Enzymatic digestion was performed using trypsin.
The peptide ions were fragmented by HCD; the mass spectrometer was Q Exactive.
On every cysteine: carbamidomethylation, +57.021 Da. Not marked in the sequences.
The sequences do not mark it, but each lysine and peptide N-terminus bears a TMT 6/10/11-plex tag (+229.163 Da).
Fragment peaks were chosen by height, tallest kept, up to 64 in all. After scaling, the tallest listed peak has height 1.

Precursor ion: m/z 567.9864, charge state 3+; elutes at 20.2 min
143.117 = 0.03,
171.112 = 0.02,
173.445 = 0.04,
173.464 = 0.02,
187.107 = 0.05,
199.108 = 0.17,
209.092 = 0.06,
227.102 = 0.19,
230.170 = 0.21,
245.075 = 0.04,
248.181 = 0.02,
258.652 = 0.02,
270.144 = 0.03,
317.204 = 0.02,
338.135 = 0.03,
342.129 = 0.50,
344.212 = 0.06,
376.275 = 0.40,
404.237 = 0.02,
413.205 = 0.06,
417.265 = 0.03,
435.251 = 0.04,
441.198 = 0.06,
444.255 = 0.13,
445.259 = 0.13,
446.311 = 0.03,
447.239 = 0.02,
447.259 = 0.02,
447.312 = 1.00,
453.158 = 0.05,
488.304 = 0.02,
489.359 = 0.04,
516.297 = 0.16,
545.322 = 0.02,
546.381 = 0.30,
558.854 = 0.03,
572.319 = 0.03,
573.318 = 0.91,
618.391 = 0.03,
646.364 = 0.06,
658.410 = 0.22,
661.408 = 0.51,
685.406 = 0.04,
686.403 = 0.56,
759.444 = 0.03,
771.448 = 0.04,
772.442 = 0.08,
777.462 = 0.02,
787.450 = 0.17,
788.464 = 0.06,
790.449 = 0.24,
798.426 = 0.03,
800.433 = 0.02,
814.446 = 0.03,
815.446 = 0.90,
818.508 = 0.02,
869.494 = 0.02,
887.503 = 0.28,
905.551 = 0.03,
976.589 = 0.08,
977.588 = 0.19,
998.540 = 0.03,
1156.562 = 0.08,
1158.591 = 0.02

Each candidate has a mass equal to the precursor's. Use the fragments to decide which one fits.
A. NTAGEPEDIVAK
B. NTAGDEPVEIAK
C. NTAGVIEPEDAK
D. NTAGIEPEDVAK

Selected: D, NTAGIEPEDVAK. Ion types: b and y; matched: 8 for A, 6 for B, 6 for C and 14 for D.

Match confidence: confident
Peak annotations: {"y1 +K": 376.28, "y2 +A": 447.31, "y3 +V": 546.38, "y4 +D": 661.41, "y5 +E": 790.45, "y6 +P": 887.50, "y6++": 444.26, "b1 +N": 344.21, "b2 +T": 445.26, "b3 +A": 516.30, "b4 +G": 573.32, "b5 +I": 686.40, "b6 +E": 815.45, "b9 +PED": 1156.56, "y5-H2O": 772.44, "y6-H2O": 869.49, "y6-H2O++": 435.25, "y7-H2O": 998.54, "b6-NH3": 798.43, "a2": 417.27, "a3": 488.30, "a4": 545.32, "a5": 658.41, "a6": 787.45, "int(GI-CO)": 143.12, "int(GI)": 171.11, "int(EP-CO)": 199.11, "int(EP-H2O)": 209.09, "int(EP)": 227.10, "int(ED)": 245.08, "int(PED)": 342.13, "int(PEDV)": 441.20, "whole tag": 230.17}